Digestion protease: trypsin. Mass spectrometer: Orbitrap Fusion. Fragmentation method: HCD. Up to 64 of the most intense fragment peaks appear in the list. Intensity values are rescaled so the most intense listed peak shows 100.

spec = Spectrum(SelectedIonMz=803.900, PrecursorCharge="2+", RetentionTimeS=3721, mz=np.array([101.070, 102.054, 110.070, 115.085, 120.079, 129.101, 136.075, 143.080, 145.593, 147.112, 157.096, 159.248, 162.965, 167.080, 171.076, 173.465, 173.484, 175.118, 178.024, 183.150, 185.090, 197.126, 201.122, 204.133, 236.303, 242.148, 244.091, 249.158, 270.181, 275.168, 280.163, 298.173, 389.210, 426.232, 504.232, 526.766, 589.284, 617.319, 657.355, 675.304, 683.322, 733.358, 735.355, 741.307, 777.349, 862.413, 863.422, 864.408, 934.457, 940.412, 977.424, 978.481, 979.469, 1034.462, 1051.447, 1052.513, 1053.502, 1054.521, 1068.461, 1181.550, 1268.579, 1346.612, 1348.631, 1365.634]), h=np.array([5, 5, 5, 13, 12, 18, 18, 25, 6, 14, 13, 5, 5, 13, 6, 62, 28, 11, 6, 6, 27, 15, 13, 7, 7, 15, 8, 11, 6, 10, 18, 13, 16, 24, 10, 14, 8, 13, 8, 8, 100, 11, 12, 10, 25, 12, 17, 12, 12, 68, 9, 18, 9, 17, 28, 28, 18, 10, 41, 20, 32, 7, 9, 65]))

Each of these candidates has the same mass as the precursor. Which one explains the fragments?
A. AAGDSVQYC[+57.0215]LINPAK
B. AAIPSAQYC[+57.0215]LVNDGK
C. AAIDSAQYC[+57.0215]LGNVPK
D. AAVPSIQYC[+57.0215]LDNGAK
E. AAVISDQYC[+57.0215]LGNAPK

(D)
Ion matches (b and y): 2 for A, 3 for B, 2 for C, 15 for D and 5 for E.

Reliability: secure, 99%
Annotated peaks:
ion	m/z
imm(Q)	101.07
a(2)	115.09
y(1)-H2O	129.10
imm(Y)	136.08
b(2)	143.08
y(1)	147.11
internal PS-CO	157.10
internal PS-H2O	167.08
internal PS	185.09
internal VP	197.13
y(2)-NH3	201.12
b(3)	242.15
y(3)	275.17
internal PSI-H2O	280.16
internal PSI	298.17
y(4)	389.21
b(5)	426.23
y(5)	504.23
y(6)	617.32
y(12)(2+)	683.32
y(7)	777.35
y(8)	940.41
y(9)-NH3	1051.45
y(9)	1068.46
y(10)	1181.55
y(11)	1268.58
y(12)	1365.63